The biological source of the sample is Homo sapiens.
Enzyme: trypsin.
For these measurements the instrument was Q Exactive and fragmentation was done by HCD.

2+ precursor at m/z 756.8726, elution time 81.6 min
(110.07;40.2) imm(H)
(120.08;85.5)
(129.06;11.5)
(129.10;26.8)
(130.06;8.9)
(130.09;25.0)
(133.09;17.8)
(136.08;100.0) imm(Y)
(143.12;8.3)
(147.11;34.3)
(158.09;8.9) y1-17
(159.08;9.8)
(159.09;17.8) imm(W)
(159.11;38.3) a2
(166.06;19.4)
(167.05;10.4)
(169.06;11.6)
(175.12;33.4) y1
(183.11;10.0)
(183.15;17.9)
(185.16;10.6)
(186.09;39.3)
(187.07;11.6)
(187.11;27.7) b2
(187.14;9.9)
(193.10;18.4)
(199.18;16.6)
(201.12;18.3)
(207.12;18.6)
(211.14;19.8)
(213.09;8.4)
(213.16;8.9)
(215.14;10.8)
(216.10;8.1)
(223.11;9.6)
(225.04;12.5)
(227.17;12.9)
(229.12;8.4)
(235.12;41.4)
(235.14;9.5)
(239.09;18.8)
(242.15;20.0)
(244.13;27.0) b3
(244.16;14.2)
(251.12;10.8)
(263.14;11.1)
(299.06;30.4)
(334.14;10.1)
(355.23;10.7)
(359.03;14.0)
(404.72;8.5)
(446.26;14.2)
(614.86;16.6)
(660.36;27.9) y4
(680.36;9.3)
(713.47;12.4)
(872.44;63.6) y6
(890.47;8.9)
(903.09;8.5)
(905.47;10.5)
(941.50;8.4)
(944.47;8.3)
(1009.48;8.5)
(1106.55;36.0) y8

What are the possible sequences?
SVGYPHPDWIWR
Estimated probability: 99%

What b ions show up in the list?
b2 and b3.

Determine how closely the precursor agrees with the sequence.
The calculated m/z equals 756.8728; accordingly, the error equals -0.2 ppm.